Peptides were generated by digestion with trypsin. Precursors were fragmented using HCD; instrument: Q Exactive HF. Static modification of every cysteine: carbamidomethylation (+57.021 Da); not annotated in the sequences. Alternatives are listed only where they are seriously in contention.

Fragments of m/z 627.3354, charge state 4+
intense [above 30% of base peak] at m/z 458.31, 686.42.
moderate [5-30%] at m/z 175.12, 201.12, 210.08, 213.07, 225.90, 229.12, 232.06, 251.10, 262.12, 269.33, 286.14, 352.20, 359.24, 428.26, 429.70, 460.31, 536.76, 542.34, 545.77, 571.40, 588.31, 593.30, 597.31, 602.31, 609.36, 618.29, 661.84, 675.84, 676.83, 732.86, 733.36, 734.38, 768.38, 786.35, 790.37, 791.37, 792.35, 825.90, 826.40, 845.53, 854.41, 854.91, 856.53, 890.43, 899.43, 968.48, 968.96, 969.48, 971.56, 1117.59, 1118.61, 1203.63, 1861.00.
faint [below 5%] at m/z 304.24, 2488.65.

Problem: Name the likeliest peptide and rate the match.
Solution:
* ITHVQDHTGTIFNADGIDLVALR, probability 99%

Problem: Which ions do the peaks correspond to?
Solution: y1 = 175.12, y3 = 359.24, y4 = 458.31, y5 = 571.40, y6 = 686.42, y8 = 856.53, y9 = 971.56, b3 = 352.20, b10(2+) = 545.77, b11 = 1203.63, b11(2+) = 602.31, b12(2+) = 675.84, b13(2+) = 732.86, b14(2+) = 768.38, b15(2+) = 825.90, b16(2+) = 854.41, b18(2+) = 968.48, b10-18(2+) = 536.76, b11-18(2+) = 593.30, internal ID-28 = 201.12, internal ID = 229.12, internal FN = 262.12, internal DGI = 286.14, b16(2+) isotope = 854.91